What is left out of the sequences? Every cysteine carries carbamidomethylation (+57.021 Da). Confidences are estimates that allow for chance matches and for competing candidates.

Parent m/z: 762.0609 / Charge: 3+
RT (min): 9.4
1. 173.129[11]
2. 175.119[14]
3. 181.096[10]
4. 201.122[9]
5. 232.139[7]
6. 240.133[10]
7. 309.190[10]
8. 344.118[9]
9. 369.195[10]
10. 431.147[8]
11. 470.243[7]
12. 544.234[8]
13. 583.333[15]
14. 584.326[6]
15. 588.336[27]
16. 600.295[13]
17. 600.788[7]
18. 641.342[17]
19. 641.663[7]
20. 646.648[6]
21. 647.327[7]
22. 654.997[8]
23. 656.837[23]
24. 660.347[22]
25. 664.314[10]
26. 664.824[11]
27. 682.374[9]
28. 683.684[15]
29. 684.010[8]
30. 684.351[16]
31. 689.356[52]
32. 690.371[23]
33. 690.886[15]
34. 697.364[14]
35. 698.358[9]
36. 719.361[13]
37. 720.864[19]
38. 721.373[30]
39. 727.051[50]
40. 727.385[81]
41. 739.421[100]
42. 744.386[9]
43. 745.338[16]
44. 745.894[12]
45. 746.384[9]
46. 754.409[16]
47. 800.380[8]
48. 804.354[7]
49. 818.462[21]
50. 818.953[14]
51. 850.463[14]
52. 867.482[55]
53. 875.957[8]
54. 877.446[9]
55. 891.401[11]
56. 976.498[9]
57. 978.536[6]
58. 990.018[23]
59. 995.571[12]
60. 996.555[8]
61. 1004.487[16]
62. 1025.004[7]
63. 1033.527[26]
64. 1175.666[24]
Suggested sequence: unidentified

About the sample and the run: Organism(s): Mus musculus. Sample conditions: strain: RAW264.7; material: macrophage cell line whole-cell lysate; time: 20 minutes; extract: anti-Gpr54 immunoprecipitation, on-bead tryptic digest. Enzyme used for proteolysis: trypsin. Which instrument and fragmentation? Q Exactive and HCD.